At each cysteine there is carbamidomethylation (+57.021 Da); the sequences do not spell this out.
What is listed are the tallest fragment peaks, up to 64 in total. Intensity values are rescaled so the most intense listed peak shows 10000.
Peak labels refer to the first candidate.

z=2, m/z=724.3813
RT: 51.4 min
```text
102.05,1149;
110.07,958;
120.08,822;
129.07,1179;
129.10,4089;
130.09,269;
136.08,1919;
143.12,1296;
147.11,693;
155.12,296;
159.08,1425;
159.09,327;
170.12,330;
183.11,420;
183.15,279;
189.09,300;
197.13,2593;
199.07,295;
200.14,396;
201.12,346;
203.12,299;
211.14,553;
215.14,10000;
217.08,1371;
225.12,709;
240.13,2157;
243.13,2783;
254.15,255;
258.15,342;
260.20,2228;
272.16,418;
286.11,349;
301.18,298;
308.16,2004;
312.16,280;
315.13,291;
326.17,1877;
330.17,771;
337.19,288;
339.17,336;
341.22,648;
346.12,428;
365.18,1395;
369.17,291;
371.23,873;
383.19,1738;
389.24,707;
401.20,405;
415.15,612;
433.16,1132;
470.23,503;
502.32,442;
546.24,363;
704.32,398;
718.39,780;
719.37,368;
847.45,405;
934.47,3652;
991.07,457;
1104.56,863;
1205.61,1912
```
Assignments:
260.20,y2 +KL
389.24,y3 +E
502.32,y4 +I
718.39,y6 +SE
847.45,y7 +E
934.47,y8 +S
1104.56,y10 +GL
1205.61,y11 +T
243.13,b2 +EI
401.20,b4 +TG
371.23,y3-H2O
225.12,b2-H2O
326.17,b3-H2O
383.19,b4-H2O
102.05,a1
215.14,a2
159.08,TG internal
183.11,LS-H2O internal
189.09,SE-CO internal
199.07,SE-H2O internal
201.12,LS internal
217.08,SE internal
240.13,EK-H2O internal
254.15,ITG-H2O internal
258.15,EK internal
272.16,ITG internal
312.16,LSE-H2O internal
330.17,LSE internal
346.12,ESE internal
433.16,SESE internal
Likeliest peptide: EITGLSESEIEKL, 99%
Monoisotopic mass: 1446.7454 Da; Precursor mass error: +1.9 ppm; Explained intensity: 62%; Bond coverage: 9 of 12; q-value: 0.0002; From protein: Transposase (TPE_0318, S6A7W9); Residues: 53-65; Precursor neutral mass: 1446.748 Da

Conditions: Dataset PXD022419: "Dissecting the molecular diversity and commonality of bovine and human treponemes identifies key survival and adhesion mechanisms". Sample details: organism: Treponema pedis; material: cell pellet. The digest was prepared with trypsin. The instrument used was Q Exactive.